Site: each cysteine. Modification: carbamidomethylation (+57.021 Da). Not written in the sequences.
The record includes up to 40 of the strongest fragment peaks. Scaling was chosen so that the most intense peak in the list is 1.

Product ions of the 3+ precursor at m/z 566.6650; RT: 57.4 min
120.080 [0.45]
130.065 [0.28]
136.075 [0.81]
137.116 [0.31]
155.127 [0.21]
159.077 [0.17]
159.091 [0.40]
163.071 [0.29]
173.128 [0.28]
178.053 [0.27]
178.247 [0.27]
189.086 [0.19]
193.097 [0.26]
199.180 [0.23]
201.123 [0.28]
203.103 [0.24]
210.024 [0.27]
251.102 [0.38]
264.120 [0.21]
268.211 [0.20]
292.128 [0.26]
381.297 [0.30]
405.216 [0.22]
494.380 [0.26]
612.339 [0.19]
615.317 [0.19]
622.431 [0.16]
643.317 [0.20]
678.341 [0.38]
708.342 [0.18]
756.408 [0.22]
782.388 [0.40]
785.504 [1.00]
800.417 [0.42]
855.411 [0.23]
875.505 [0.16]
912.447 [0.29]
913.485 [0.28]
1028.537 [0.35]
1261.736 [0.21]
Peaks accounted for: 155.127 y1, 268.211 y2, 381.297 y3, 494.380 y4, 622.431 y5, 785.504 y6, 1261.736 y10, 800.417 b7, 913.485 b8, 137.116 y1-18, 782.388 b7-18, 405.216 internal IYQ, 120.080 immonium F, 136.075 immonium Y
Proposed peptide: VNSK[Label:13C(6)15N(2)]FDTIYQILLK[Label:13C(6)15N(2)] - confident
Mods: a heavy SILAC label on K4 and a heavy SILAC label on K14
Matched intensity: 44%
Backbone bonds with an ion: 8 of 13
Protein: E3 ubiquitin/ISG15 ligase TRIM25 (TRIM25, Q14258)
Protein's organism: Homo sapiens
Neutral mass: 1696.973 Da

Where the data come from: In terms of species, the sample is from Homo sapiens. Experimental condition: strain: PC-3; material: cells; extract: streptavidin pull-down of APEX-biotinylated proteins; silac mix: light empty-vector APEX control and heavy APEX-G3BP1. Cleaved with trypsin. Recorded with HCD fragmentation (instrument: Orbitrap Fusion Lumos).